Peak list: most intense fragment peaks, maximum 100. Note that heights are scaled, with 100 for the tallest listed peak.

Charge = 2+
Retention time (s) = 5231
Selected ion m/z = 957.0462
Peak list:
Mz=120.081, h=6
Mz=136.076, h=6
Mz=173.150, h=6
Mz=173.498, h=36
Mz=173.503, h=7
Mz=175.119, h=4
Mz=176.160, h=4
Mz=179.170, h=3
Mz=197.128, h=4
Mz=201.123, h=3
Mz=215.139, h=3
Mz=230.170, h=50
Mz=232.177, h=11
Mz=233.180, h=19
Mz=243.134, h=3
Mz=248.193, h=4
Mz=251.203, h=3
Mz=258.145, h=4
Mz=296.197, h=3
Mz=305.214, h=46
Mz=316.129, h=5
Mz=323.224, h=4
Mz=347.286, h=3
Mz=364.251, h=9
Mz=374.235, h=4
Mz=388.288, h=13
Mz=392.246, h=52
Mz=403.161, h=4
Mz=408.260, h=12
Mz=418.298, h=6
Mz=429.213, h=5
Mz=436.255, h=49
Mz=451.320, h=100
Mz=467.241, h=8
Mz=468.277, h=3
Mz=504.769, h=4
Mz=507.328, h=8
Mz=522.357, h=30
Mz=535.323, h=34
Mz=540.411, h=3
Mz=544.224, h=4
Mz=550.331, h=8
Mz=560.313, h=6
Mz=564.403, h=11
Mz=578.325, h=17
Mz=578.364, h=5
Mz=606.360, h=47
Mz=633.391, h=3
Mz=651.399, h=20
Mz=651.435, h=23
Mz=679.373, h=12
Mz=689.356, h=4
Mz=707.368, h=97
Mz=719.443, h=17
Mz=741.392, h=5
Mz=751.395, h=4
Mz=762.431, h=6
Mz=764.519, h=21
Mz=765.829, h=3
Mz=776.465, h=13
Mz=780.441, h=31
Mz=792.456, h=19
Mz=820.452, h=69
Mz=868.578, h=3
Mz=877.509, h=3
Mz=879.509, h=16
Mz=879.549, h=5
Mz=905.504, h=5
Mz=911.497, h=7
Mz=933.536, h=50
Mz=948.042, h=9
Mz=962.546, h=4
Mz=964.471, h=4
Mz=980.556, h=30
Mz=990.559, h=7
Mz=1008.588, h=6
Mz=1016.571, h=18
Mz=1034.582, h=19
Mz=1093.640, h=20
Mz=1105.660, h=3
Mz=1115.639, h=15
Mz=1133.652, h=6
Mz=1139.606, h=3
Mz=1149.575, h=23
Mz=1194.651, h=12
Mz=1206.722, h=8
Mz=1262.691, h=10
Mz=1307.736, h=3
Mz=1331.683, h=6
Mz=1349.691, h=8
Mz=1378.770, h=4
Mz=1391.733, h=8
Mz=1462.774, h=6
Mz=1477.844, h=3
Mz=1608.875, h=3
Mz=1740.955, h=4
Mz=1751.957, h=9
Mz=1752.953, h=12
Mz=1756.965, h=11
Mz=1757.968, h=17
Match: [TMTpro]-SWEIITVEEAK[TMTpro] (prob. 99%)
Theoretical neutral mass: 1912.0803 Da | Error: -1.3 ppm | Intensity explained: 55% | Bond coverage: 10 of 10 | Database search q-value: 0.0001 | Residues whose order the peaks leave open: none
What each peak is: 197.128 (internal IT-H2O), 201.123 (internal TV), 215.139 (internal IT), 243.134 (internal EI), 305.214 (cleaved tag), 316.129 (internal WE), 364.251 (a1), 392.246 (b1), 429.213 (internal WEI), 451.320 (y1), 522.357 (y2), 550.331 (a2), 560.313 (b2-H2O), 578.325 (b2), 633.391 (y3-H2O), 651.399 (y3), 679.373 (a3), 689.356 (b3-H2O), 707.368 (b3), 762.431 (y4-H2O), 780.441 (y4), 792.456 (a4), 820.452 (b4), 879.509 (y5), 933.536 (b5), 948.042 (precursor-H2O^2), 962.546 (y6-H2O), 980.556 (y6), 1016.571 (b6-H2O), 1034.582 (b6), 1093.640 (y7), 1105.660 (a7), 1115.639 (b7-H2O), 1133.652 (b7), 1206.722 (y8), 1262.691 (b8), 1391.733 (b9), 1462.774 (b10)

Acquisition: The specimen is from Rattus norvegicus. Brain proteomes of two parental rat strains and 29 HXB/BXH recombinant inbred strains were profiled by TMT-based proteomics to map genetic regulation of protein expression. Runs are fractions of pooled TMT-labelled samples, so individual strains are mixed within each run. Cleaved with trypsin. Mass spectrometer Orbitrap Fusion, fragmentation HCD.